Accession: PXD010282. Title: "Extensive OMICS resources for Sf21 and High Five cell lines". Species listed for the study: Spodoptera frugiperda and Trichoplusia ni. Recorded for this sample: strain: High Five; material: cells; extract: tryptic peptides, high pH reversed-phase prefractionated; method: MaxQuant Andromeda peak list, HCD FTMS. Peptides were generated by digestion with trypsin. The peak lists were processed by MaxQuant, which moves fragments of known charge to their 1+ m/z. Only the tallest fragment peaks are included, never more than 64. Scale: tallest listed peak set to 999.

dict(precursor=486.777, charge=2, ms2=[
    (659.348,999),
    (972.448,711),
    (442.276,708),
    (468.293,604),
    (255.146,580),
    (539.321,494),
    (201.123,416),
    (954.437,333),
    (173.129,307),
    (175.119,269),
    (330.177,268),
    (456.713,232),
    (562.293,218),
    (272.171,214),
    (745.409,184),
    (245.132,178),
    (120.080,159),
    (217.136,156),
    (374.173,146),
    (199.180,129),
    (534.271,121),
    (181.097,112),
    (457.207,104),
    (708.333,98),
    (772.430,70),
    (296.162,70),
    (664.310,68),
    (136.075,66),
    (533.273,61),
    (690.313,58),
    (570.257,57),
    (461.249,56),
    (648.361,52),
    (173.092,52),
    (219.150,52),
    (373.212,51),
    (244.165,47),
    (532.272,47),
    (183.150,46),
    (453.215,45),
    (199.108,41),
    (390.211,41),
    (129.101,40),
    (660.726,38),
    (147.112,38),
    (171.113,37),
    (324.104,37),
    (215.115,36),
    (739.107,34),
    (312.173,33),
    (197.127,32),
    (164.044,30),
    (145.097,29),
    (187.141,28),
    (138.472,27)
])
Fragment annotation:
- 175.12: y1 +R
- 390.21: y4 +ASG
- 461.25: y5 +A
- 562.29: y6 +T
- 659.35: y7 +P
- 330.18: y7^2+
- 772.43: y8 +L
- 201.12: b2 +SL
- 215.12: y2-NH3
- 173.13: a2
What it could be:
1. SLLPTAASGR, 99%
Modified residues: none
Monoisotopic mass: 971.5400 Da
Bonds covered: 6 of 9
Protein: Ribosomal RNA processing protein 1 homolog (LOC113502729, A0A7E5WHI2)
Neutral mass: 971.539 Da
Stretches of unproven order: S1-L2, A7-G9